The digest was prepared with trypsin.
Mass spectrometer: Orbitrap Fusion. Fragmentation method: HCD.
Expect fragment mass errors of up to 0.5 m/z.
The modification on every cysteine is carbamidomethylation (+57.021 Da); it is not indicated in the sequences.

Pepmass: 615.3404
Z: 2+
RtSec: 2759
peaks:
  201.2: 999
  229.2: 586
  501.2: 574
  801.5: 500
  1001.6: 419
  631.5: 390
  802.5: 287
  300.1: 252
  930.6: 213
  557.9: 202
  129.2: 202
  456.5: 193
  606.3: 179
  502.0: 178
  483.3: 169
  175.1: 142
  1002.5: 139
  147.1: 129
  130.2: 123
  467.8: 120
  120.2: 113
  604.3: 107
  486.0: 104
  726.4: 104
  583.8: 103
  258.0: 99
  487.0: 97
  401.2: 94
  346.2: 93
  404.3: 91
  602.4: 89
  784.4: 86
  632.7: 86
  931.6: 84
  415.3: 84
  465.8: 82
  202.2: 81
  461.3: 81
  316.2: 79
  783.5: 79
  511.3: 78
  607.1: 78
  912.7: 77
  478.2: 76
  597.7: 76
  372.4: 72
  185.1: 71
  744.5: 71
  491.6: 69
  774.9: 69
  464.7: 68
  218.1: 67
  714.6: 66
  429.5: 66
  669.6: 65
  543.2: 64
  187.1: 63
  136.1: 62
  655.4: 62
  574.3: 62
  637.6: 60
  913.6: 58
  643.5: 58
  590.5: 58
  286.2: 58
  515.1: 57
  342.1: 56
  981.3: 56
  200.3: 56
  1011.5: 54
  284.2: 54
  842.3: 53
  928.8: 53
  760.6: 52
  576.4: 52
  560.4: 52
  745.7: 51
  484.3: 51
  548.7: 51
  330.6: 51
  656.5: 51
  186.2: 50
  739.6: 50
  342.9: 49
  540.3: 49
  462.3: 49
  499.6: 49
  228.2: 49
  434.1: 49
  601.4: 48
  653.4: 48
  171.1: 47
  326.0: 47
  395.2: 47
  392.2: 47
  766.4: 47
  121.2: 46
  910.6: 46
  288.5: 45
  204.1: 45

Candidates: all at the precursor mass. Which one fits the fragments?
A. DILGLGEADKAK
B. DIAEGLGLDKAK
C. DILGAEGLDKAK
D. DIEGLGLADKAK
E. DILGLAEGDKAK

Option: B; peptide: DIAEGLGLDKAK. b and y ion matches: 9 for A, 21 for B, 14 for C, 9 for D and 10 for E.

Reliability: confident, 99%
Fragment annotation:
- y1-H2O, 129.2
- y1, 147.1
- a2, 201.2
- y2, 218.1
- b2, 229.2
- b3, 300.1
- y3, 346.2
- a4 or y8²⁺, 401.2
- y4, 461.3
- y9²⁺, 465.8
- y10²⁺, 501.2
- y11²⁺, 557.9
- y5, 574.3
- p-H2O²⁺, 606.3
- y6, 631.5
- y6 iso1, 632.7
- y7, 744.5
- y8-H2O, 783.5
- y8-NH3, 784.4
- y8, 801.5
- y8 iso1, 802.5
- y9, 930.6
- y9 iso1, 931.6
- y10, 1001.6
- y10 iso1, 1002.5